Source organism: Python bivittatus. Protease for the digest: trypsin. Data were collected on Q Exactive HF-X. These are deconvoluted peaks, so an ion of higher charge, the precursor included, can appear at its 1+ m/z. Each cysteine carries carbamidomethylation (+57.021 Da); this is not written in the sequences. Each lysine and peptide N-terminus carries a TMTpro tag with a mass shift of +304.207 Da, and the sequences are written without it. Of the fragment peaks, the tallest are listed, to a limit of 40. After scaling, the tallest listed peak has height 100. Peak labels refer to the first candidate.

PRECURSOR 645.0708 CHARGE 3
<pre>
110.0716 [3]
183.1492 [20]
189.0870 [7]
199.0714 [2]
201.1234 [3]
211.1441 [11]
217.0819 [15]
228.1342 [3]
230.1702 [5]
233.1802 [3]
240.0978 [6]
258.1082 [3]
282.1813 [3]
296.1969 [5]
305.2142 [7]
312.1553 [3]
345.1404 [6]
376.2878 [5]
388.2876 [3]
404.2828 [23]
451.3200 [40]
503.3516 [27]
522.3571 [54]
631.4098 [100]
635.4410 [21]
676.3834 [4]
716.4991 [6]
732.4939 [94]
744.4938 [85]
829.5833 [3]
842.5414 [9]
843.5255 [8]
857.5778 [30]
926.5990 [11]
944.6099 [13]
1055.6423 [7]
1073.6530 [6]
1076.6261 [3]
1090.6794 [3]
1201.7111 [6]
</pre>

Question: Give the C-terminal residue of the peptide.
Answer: K, lysine.

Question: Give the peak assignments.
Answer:
internal-PL-CO	183.1492
internal-SE-CO	189.0870
internal-SE-H2O	199.0714
internal-LS	201.1234
internal-PL	211.1441
internal-SE	217.0819
internal-VQ	228.1342
internal-EQ-H2O	240.0978
internal-EQ	258.1082
internal-PLA	282.1813
whole tag	305.2142
internal-SEQ	345.1404
a1	376.2878
b1	404.2828
y1	451.3200
b2	503.3516
y2	522.3571
b3	631.4098
y3	635.4410
a4	716.4991
y4	732.4939
b4	744.4938
a5	829.5833
y5-NH3	843.5255
b5	857.5778
b6-H2O	926.5990
b6	944.6099
b7-H2O	1055.6423
b7	1073.6530
y7	1076.6261
b8	1201.7111

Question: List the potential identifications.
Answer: VVQLLSEQPLAK
Est. probability: 0.99

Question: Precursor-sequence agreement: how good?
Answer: Calculated m/z: 645.0708; error: 0.0 ppm.